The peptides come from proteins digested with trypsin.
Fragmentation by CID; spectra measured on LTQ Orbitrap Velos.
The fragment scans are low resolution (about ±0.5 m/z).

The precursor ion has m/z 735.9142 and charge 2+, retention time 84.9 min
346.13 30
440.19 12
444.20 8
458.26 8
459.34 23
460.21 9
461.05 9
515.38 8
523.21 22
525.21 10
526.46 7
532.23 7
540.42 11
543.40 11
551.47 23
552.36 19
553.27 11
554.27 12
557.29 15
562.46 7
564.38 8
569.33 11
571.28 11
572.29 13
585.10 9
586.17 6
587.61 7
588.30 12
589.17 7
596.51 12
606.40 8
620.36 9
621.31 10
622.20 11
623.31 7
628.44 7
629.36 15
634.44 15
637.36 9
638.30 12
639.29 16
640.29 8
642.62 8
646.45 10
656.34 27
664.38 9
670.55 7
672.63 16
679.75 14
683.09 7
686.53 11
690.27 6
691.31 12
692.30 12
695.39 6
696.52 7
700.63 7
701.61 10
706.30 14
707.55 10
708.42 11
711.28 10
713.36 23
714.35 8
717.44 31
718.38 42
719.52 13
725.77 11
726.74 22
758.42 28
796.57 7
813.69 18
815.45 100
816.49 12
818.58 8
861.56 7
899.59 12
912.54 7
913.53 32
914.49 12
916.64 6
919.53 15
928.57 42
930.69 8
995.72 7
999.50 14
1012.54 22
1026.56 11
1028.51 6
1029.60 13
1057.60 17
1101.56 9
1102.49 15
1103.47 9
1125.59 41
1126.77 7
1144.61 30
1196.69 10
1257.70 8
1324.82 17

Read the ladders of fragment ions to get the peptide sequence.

The uncharged mass of the precursor at m/z 735.9142 (2+) is 1469.814 Da.

For the y series, read from the C-terminus and start from water plus a proton (19.018):
y? 346.13: +327.11 = residues not identified by this step
y? 459.34: +113.21 = L/I
y? 572.29: +112.95 = L/I
y? 758.42: +186.13 = possibly W, or A + D, or E + G, or S + V (order not shown)
y? 815.45: +57.03 = G
y? 928.57: +113.12 = L/I
y? 1057.60: +129.03 = E
y? 1144.61: +87.01 = S
y? 1257.70: +113.09 = L/I
Step from the last y ion to MH+: 213.12 = possibly G + R, or N + V (order not shown)

b ions, from the N-terminus, starting at a proton (1.007):
b? 543.40: +542.39 = residues not identified by this step
b? 656.34: +112.94 = L/I
b? 713.36: +57.02 = G
b? 1012.54: +299.18 = possibly L/I + W (order not shown)
b? 1125.59: +113.05 = L/I
b? 1196.69: +71.10 = A
b? 1324.82: +128.13 = K/Q
Delta (MH+ - H2O - last b): 127.99 = K/Q

Reading, N- to C-terminus: {213.12}LSELG{186.13}LLA(K/Q)(K/Q) (unresolved stretches are given as masses). Mass does not tell L from I, so L stands for either.

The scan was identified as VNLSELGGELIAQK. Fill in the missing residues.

213.12 = VN (calculated 213.111)
186.13 = GE (calculated 186.064)
Peptide mass: 1469.809 Da (calculated).

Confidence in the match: near certain, 99%
Fragment matches:
- y3+, 346.13
- y4+, 459.34
- y5+, 572.29
- y7+, 758.42
- y8+, 815.45
- y9+, 928.57
- y10+, 1057.60
- y11+, 1144.61
- y12+, 1257.70
- y12++, 629.36
- y13++, 686.53
- b5+, 543.40
- b6+, 656.34
- b7+, 713.36
- b10+, 1012.54
- b11+, 1125.59
- b12+, 1196.69
- b13+, 1324.82
- b5-H2O+, 525.21
- b6-H2O+, 638.30
- b6-NH3+, 639.29
- b7-H2O+, 695.39
- a5+, 515.38
- a6+, 628.44
- y4+ iso1, 460.21
- b6-NH3+ iso1, 640.29
- b7+ iso1, 714.35
- y8+ iso1, 816.49
- b11+ iso1, 1126.77